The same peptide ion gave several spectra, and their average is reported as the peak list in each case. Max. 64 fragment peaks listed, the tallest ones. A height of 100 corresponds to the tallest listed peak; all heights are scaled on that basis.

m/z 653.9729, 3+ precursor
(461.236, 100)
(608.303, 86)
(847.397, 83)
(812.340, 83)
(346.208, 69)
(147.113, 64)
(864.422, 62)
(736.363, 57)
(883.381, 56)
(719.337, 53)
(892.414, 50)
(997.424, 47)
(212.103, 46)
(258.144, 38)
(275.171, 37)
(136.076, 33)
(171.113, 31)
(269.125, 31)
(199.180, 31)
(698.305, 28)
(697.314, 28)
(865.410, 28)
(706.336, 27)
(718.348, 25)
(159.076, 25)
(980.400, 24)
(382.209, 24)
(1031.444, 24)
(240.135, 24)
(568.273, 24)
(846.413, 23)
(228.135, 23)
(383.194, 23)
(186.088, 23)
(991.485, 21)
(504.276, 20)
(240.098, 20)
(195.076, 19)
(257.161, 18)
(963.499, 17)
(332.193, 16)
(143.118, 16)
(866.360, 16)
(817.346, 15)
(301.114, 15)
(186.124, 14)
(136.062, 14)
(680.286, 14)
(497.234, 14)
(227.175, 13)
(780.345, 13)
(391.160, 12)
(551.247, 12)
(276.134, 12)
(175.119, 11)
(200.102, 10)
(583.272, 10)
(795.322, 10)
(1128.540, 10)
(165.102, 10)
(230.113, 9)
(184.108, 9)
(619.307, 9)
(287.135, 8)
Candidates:
1) NPGIDAEDANVQQFN[+0.9840]AQK (0.85)
2) PNGIDAEDANVQQFN[+0.9840]AQK (0.15)
Two adjacent residues could be the other way round.
Modifications: deamidation on N15
Explained intensity: 72%
From protein: Acidic protein MsyB (msyB, P25738)
Protein positions: 22-39
Annotation (top candidate): 143.12 [int GI-CO], 147.11 [y1], 171.11 [int GI], 184.11 [a2], 186.09 [int AN], 195.08 [b2-NH3], 200.10 [int AQ], 212.10 [b2], 228.14 [int VQ], 257.16 [y2-H2O], 258.14 [y2-NH3], 269.13 [b3], 275.17 [y2], 276.13 [int QF], 301.11 [int DAN], 346.21 [y3], 382.21 [b4], 383.19 [int PGID], 391.16 [int QFN[+0.9840]], 461.24 [y4], 497.23 [b5], 551.25 [b6-NH3], 568.27 [b6], 583.27 [int PGIDAE], 608.30 [y5], 680.29 [b7-NH3], 697.31 [b7], 719.34 [y6-NH3], 736.36 [y6], 795.32 [b8-NH3], 812.34 [b8], 847.40 [y7-NH3], 864.42 [y7], 866.36 [b9-NH3], 883.38 [b9], 963.50 [y8], 980.40 [b10-NH3], 997.42 [b10]

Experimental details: The sample analysed here came from Escherichia coli. Fragmentation by HCD.